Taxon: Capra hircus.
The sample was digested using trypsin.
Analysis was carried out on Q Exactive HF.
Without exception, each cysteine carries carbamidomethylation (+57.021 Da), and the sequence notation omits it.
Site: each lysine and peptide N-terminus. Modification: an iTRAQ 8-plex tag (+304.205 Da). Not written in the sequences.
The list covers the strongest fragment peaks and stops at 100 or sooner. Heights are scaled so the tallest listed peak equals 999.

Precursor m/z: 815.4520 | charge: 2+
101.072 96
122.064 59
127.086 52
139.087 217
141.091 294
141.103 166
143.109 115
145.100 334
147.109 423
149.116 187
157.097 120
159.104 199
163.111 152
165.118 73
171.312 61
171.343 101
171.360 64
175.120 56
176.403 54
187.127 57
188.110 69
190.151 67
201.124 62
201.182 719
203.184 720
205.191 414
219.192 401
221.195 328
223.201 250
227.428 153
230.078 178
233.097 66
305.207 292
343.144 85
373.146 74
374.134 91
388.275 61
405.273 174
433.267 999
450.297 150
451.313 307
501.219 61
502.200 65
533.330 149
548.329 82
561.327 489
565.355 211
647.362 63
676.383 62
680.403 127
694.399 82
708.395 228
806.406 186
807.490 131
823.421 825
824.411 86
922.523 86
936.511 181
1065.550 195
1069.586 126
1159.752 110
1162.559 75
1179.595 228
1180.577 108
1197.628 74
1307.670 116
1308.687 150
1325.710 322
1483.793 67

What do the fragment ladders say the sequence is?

Precursor record: m/z 815.4520 | charge 2+ | neutral mass 1628.889 Da.

y ladder, starting at 19.018 for water plus a proton, read from the C-terminus:
y1 451.313: +432.295 = K(+304.21)
y2 565.355: +114.042 = N
y3 694.399: +129.044 = E
y4 807.490: +113.091 = L/I
y5 922.523: +115.033 = D
y6 1069.586: +147.063 = F
y7 1197.628: +128.042 = Q
From the end of the y ladder to the whole peptide (MH+): 432.27 = Q with the terminal +304.21

b series, reading in from the N-terminus, initial value a proton (1.007):
b1 433.267: +432.260 = Q with the terminal +304.21
b2 561.327: +128.060 = Q
b3 708.395: +147.068 = F
b4 823.421: +115.026 = D
b5 936.511: +113.090 = L/I
b6 1065.550: +129.039 = E
b7 1179.595: +114.045 = N
Subtract the last b ion from the whole peptide (MH+, less water): 432.29 = K(+304.21)

The peptide assignment is QQFDLENK, for which the calculated mass is 1628.898 Da. The steps do not tell L from I, so the letters chosen there are not shown by the ladders.

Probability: 0.99
Labelled peaks: imm(Q) (101.072), a1 (405.273), b1 (433.267), y1 (451.313), a2 (533.330), y2-NH3 (548.329), b2 (561.327), y2 (565.355), y3-H2O (676.383), a3 (680.403), y3 (694.399), b3 (708.395), b4-NH3 (806.406), y4 (807.490), b4 (823.421), y5 (922.523), b5 (936.511), b6 (1065.550), y6 (1069.586), b7-NH3 (1162.559), b7 (1179.595), y7 (1197.628)